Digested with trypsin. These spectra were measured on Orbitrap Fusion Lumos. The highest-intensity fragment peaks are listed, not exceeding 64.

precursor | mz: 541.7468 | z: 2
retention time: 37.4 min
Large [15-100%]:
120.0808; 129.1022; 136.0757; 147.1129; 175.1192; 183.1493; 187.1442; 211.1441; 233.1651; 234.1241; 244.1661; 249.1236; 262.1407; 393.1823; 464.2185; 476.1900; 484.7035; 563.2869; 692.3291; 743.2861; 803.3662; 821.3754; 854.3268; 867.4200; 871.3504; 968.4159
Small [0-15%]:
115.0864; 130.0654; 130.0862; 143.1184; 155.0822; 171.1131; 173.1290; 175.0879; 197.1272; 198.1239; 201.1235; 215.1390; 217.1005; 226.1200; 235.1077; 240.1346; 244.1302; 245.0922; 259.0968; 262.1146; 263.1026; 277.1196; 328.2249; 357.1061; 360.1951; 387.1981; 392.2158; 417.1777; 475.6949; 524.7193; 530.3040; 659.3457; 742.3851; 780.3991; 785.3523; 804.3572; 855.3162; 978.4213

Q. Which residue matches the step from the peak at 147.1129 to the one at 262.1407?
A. Here the gap is 115.0278, a match for aspartate (D) with its residue mass of 115.0269.

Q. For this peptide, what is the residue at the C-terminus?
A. Lysine, symbol K.

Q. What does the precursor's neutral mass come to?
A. A neutral mass of 1081.479 Da follows from (m/z − 1.00728) × 2.

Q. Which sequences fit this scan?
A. NFEEVAMDK
Confidence in the match: confident, 99%
Next best: none found

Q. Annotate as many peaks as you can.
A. 147.1129: y1, 262.1407: y2, 393.1823: y3, 464.2185: y4, 563.2869: y5, 692.3291: y6, 821.3754: y7, 129.1022: y1-18, 130.0862: y1-17, 244.1302: y2-18, 803.3662: y7-18, 245.0922: b2-17, 234.1241: a2, 417.1777: internal VAMD, 120.0808: F immonium

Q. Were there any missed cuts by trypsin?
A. No.

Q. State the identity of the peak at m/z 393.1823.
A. Identity of m/z 393.1823: y3 - the last 3 residues (MDK), charge 1+.